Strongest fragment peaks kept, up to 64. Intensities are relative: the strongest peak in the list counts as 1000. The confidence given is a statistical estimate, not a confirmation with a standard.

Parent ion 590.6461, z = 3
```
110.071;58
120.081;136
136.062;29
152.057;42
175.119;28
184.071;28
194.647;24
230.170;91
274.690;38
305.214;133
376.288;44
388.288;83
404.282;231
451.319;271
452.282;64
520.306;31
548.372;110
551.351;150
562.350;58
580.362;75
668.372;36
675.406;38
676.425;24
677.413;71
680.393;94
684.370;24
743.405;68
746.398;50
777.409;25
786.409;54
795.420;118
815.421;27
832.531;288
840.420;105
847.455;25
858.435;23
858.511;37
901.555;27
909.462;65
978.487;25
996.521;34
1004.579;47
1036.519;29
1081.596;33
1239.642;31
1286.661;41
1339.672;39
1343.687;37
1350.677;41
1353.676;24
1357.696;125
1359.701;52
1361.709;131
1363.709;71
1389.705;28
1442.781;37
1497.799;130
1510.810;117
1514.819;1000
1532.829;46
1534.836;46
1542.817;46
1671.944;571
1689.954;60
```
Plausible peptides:
1. [+304.2071]-FFS[+79.9663]GDRGAPK[+304.2071] (confidence 0.99)
Formula: C65[13C]14H123N16[15N]4O23P
Calculated mass: 1768.9159 Da
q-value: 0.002
Protein match: Myelin basic protein (Mbp, P02688)
Protein positions: 45-54
Organism: Rattus norvegicus
Measured neutral mass: 1768.916 Da
Residues whose order the peaks leave open: F2-S3, G4-D5, G7-A8
Identified fragments:
```
110.071;58 <?>
120.081;136 <imm(F)>
136.062;29 <?>
152.057;42 <?>
175.119;28 <?>
184.071;28 <?>
194.647;24 <?>
230.170;91 <?>
274.690;38 <y2++>
305.214;133 <intact tag>
376.288;44 <?>
388.288;83 <?>
404.282;231 <?>
451.319;271 <y1+>
452.282;64 <b1+>
520.306;31 <?>
548.372;110 <y2+>
551.351;150 <?>
562.350;58 <?>
580.362;75 <?>
668.372;36 <b3-H3PO4+>
675.406;38 <?>
676.425;24 <y4+>
677.413;71 <?>
680.393;94 <?>
684.370;24 <?>
743.405;68 <?>
746.398;50 <?>
777.409;25 <?>
786.409;54 <?>
795.420;118 <?>
815.421;27 <?>
832.531;288 <y5+>
840.420;105 <b5-H3PO4+>
847.455;25 <?>
858.435;23 <?>
858.511;37 <?>
901.555;27 <?>
909.462;65 <?>
978.487;25 <?>
996.521;34 <b6-H3PO4+>
1004.579;47 <y7+>
1036.519;29 <?>
1081.596;33 <?>
1239.642;31 <?>
1286.661;41 <?>
1339.672;39 <?>
1343.687;37 <?>
1350.677;41 <?>
1353.676;24 <?>
1357.696;125 <?>
1359.701;52 <?>
1361.709;131 <?>
1363.709;71 <?>
1389.705;28 <?>
1442.781;37 <?>
1497.799;130 <?>
1510.810;117 <?>
1514.819;1000 <?>
1532.829;46 <?>
1534.836;46 <?>
1542.817;46 <?>
1671.944;571 <?>
1689.954;60 <?>
```

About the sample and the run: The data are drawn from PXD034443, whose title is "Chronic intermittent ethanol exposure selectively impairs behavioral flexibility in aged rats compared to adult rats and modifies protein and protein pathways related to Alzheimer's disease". Species sampled: Rattus norvegicus. Experimental condition: material: hippocampus; time: young adult (8 weeks old at start); extract: phosphopeptide enrichment; tmt mix: ethanol gavage and water gavage rats; fraction: 10. Proteins were proteolysed with trypsin. Data were collected on Q Exactive HF.